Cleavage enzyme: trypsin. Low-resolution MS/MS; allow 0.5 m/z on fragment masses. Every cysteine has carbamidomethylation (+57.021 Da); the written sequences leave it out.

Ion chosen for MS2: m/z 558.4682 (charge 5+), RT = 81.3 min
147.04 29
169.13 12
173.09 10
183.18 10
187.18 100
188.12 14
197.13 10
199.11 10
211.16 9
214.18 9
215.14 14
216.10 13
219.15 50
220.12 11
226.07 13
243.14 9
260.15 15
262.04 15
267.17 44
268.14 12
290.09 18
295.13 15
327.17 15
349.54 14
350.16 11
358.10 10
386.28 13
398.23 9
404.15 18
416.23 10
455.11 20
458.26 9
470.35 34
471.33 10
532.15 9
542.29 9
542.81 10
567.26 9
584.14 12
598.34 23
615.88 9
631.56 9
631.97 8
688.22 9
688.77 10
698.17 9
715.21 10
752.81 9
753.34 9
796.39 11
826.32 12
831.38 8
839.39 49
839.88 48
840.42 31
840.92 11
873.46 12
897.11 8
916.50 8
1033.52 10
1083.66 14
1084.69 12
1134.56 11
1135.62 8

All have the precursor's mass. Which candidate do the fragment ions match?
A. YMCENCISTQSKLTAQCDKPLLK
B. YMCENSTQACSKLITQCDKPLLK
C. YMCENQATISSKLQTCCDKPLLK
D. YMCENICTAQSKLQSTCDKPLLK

C fits best.

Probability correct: 99%
Fragment assignments: 187.18: y_3(2+) | 839.39: y_14(2+) | 267.17: a_2 | 470.35: y_4 | 147.04: y_1 | 598.34: y_5 | 455.11: b_3 | 260.15: y_2 | 295.13: b_2 | 826.32: b_6 | 873.46: y_7 | 584.14: b_4 | 796.39: y_13(2+) | 1134.56: y_9 | 471.33: y_4+i | 1033.52: y_8 | 698.17: b_5 | 243.14: y_2-NH3 | 1135.62: y_9+i | 631.97: y_10(2+) | 897.11: b_7